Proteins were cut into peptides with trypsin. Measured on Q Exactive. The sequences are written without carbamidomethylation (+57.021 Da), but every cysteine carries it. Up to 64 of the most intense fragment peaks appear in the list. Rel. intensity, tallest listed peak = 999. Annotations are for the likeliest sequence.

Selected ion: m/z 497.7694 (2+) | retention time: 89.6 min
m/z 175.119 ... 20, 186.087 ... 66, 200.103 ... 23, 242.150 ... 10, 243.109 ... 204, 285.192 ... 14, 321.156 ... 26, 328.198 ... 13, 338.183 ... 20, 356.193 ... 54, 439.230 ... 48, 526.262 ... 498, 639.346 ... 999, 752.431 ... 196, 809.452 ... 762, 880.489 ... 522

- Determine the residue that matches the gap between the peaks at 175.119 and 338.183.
  Peak-to-peak difference 163.064; matches tyrosine (Y), residue mass 163.063.

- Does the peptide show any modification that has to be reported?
  Yes. What should be reported: carbamylation on the N-terminus.

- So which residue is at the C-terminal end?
  R, arginine.

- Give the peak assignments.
  y1 +R	175.119
y2 +Y	338.183
y3 +T	439.230
y4 +S	526.262
y5 +L	639.346
y6 +L	752.431
y7 +G	809.452
y8 +A	880.489
b2 +(carb)-AA	186.087
b3 +G	243.109
b4 +L	356.193
y2-17	321.156
a4	328.198
AGL internal	242.150

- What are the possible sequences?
  (carb)-AAGLLSTYR (prob. 0.85)

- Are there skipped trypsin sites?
  The peptide contains none.